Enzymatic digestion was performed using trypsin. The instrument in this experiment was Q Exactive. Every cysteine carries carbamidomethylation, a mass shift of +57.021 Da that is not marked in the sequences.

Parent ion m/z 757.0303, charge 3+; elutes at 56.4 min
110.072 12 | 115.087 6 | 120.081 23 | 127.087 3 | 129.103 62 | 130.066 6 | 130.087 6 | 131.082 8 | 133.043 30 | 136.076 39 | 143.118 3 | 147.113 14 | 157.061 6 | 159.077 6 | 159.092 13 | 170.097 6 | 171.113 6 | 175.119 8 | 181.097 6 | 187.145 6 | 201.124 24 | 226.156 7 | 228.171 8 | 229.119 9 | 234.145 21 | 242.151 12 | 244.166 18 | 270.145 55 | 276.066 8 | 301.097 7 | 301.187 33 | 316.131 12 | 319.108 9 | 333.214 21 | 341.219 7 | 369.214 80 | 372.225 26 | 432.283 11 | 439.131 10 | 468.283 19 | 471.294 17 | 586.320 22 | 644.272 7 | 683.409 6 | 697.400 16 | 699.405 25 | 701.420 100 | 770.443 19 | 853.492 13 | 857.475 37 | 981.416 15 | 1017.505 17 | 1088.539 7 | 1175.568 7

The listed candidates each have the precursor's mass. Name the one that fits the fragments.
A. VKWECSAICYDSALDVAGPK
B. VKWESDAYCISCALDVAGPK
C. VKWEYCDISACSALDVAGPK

VKWEYCDISACSALDVAGPK, candidate C. b and y ion matches: 10 for A, 10 for B and 14 for C.

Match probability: 99%
Peak identities: y1-H2O (129.103) | y1-NH3 (130.087) | immonium C(cam) (133.043) | immonium Y (136.076) | y1 (147.113) | immonium W (159.092) | y2-H2O (226.156) | b2 (228.171) | y2 (244.166) | int. SAC-H2O (301.097) | y3 (301.187) | int. SAC (319.108) | y4 (372.225) | int. YCD (439.131) | y5 (471.294) | y6 (586.320) | y7 (699.405) | y8 (770.443) | y9 (857.475) | b7 (981.416) | y10 (1017.505) | y11 (1088.539) | y12 (1175.568)